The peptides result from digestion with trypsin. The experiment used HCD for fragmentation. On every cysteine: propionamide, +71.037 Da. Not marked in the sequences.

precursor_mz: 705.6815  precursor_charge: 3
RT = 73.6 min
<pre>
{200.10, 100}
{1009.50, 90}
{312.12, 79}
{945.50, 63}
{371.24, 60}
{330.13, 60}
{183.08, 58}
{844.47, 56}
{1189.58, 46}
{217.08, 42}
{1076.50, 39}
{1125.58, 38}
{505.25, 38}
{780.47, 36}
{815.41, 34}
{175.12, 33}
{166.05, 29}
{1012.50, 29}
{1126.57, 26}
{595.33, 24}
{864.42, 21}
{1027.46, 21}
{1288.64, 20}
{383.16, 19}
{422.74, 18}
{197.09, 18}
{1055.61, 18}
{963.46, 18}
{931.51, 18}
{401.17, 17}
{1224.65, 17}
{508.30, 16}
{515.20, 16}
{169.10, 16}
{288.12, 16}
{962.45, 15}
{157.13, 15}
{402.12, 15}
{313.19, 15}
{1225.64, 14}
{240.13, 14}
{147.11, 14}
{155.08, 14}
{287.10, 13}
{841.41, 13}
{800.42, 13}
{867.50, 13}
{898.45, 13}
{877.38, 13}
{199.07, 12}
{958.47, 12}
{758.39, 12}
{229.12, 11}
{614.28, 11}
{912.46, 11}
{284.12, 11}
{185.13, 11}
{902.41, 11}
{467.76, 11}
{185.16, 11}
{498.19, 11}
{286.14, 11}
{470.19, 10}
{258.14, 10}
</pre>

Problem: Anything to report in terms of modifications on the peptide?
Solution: Yes, it has oxidation on M12.

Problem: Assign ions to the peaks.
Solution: [(175.12, "y1+ +R"), (371.24, "y3+ +PV"), (508.30, "y4+ +H"), (595.33, "y5+ +S"), (758.39, "y6+ +Y"), (815.41, "y7+ +G"), (962.45, "y8+ +M[+15.9949]"), (1076.50, "y9+ +N"), (1189.58, "y10+ +L"), (1288.64, "y11+ +V"), (958.47, "y17++"), (200.10, "b2+ +AQ"), (313.19, "b3+ +L"), (898.45, "y8-CH4SO+"), (1012.50, "y9-CH4SO+"), (1125.58, "y10-CH4SO+"), (1224.65, "y11-CH4SO+"), (183.08, "b2-NH3+"), (286.14, "internal-LDG"), (287.10, "internal-DGN"), (402.12, "internal-DGND"), (963.46, "y8+ M+1")]

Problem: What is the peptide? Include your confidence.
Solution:
#1 AQLDGNDLVLNM[+15.9949]GYSHPVR [very strong, 99%]